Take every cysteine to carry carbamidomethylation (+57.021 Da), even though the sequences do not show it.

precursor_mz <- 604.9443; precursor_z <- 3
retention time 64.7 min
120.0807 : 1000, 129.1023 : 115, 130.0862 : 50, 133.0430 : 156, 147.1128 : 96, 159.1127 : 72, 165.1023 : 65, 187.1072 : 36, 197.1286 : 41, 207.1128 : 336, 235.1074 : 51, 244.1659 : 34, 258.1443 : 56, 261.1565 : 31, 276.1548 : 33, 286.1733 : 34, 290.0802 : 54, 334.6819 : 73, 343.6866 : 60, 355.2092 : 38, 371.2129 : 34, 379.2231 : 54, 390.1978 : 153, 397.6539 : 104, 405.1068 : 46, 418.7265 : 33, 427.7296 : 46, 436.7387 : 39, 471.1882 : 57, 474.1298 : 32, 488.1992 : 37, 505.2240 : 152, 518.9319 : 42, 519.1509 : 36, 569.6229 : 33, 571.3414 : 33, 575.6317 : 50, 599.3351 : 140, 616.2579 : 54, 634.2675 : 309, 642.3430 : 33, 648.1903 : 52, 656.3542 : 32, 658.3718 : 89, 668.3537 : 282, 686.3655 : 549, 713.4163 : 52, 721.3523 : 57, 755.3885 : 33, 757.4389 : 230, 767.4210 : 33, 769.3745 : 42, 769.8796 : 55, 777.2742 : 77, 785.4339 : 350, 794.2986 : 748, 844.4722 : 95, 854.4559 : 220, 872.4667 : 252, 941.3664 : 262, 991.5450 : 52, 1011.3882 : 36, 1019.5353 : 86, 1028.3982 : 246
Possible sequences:
1. TPRLMSVSFCEDNEK (firm)
Formula: C75H121N21O27S2; Theoretical neutral mass: 1811.8182 Da; Mass error: -3.9 ppm; Share of listed intensity explained: 89%; Bond coverage: 11 of 14; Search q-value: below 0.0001
Peak annotations: 120.0807 [Imm-F] | 129.1023 [y1-H2O] | 130.0862 [y1-NH3] | 133.0430 [Imm-C(cam)] | 147.1128 [y1] | 159.1127 [internal-SV-CO] | 187.1072 [internal-SV] | 207.1128 [internal-SF-CO] | 235.1074 [internal-SF] | 258.1443 [y2-H2O] | 276.1548 [y2] | 290.0802 [internal-CE] | 334.6819 [b6-H2O++] | 343.6866 [b6++] | 355.2092 [b3] | 390.1978 [y3] | 397.6539 [y6++] | 405.1068 [internal-CED] | 427.7296 [b8-H2O++] | 436.7387 [b8++] | 471.1882 [y7++] | 488.1992 [y4-NH3] | 505.2240 [y4] | 519.1509 [internal-CEDN] | 571.3414 [a5] | 599.3351 [b5] | 616.2579 [y5-H2O] | 634.2675 [y5] | 658.3718 [a6] | 668.3537 [b6-H2O] | 686.3655 [b6] | 757.4389 [a7] | 767.4210 [b7-H2O] | 777.2742 [y6-NH3] | 785.4339 [b7] | 794.2986 [y6] | 844.4722 [a8] | 854.4559 [b8-H2O] | 872.4667 [b8] | 941.3664 [y7] | 991.5450 [a9] | 1019.5353 [b9] | 1028.3982 [y8]

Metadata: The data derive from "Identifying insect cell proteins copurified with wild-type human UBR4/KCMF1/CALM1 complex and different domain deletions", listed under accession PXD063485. The sample under study is from Trichoplusia ni. The sample: strain: High Five cells; material: purified recombinant human UBR4/KCMF1/CALM1 complex with copurified insect proteins; extract: HisTrap affinity and size-exclusion purification. Digestion of the proteins employed trypsin. For these measurements the instrument was Orbitrap Exploris 480 and fragmentation was done by HCD.